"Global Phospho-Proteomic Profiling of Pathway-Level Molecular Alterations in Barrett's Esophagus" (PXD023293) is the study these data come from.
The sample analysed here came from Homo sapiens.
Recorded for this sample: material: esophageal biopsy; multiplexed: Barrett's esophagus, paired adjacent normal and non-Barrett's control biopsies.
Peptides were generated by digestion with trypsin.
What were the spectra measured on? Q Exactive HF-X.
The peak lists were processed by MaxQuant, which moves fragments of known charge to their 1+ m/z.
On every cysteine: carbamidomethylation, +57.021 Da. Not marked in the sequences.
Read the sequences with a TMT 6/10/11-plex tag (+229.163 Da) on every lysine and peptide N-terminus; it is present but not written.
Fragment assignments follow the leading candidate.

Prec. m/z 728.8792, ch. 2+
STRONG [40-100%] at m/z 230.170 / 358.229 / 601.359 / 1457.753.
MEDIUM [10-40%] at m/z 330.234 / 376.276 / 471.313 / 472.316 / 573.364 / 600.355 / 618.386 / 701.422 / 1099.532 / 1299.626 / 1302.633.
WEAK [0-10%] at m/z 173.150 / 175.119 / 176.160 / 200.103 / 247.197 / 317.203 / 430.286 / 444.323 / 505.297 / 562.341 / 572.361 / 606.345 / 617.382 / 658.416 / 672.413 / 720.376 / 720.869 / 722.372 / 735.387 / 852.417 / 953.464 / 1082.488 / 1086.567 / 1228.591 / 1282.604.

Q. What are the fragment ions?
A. y(1) 376.276, y(3) 562.341, y(4) 722.372, y(7) 1099.532, b(1) 358.229, b(2) 505.297, b(3) 606.345, b(4) 735.387, a(1) 330.234, tag ion 230.170

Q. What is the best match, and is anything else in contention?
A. QFTECGEK, 0.99

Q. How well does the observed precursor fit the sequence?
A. The calculated m/z comes out at 728.8790, for an error of +0.3 ppm.